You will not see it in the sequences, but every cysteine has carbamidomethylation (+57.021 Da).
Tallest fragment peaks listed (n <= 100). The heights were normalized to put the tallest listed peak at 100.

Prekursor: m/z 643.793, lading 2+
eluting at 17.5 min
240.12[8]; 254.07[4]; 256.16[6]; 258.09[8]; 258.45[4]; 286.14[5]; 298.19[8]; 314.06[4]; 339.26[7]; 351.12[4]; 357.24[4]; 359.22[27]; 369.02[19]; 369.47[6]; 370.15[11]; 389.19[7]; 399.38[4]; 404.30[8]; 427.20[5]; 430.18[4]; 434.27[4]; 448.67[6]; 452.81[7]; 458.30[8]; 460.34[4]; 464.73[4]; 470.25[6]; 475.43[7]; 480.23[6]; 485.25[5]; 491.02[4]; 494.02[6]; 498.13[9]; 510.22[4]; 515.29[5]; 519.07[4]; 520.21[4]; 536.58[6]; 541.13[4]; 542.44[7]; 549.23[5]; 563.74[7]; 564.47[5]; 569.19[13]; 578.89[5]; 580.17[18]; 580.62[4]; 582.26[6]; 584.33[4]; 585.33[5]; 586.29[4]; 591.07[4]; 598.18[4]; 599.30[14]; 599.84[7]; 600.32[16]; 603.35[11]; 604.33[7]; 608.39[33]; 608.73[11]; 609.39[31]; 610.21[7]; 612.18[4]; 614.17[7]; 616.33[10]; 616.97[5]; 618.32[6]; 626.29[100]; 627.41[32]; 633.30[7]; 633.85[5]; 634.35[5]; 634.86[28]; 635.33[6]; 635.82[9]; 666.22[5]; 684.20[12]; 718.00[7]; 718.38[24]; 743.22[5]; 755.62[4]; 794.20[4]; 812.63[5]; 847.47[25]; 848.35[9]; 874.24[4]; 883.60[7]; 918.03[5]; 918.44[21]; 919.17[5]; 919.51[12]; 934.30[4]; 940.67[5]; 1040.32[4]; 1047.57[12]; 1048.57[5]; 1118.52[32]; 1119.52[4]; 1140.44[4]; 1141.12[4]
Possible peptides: {"APAEAEDGAAGAEK": "confident"}
Formula: C52H83N15O23; Calculated monoisotopic mass: 1285.5786 Da; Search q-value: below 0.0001; From protein: Uncharacterized protein (AB1Y20_000845, A0AB34K9B5); Location: 191-204; Precursor neutral mass: 1285.571 Da; Order taken from the database: G8-A10, G11-E13
Fragment matches: y4 (404.30) | y7 (603.35) | y8 (718.38) | y9 (847.47) | y10 (918.44) | y11 (1047.57) | y12 (1118.52) | y13++ (608.39) | b3 (240.12) | b4 (369.02) | b6 (569.19) | b7 (684.20) | b13 (1140.44) | y2-H2O (258.09) | y7-H2O (585.33) | y13-H2O++ (599.30) | b7-H2O (666.22) | p-H2O++ (634.86) | y9 isotope (848.35) | y11 isotope (1048.57) | y12 isotope (1119.52)

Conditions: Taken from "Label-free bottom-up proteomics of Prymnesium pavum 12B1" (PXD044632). The biological source of the sample is Prymnesium parvum. Sample details: strain: 12B1; material: lyophilized cell pellet; extract: tryptic peptides (urea/SDS lysate). Digestion was done with trypsin. Note that the data were acquired on Orbitrap Fusion with CID fragmentation. Fragment masses are of low resolution, good to about 0.5 m/z.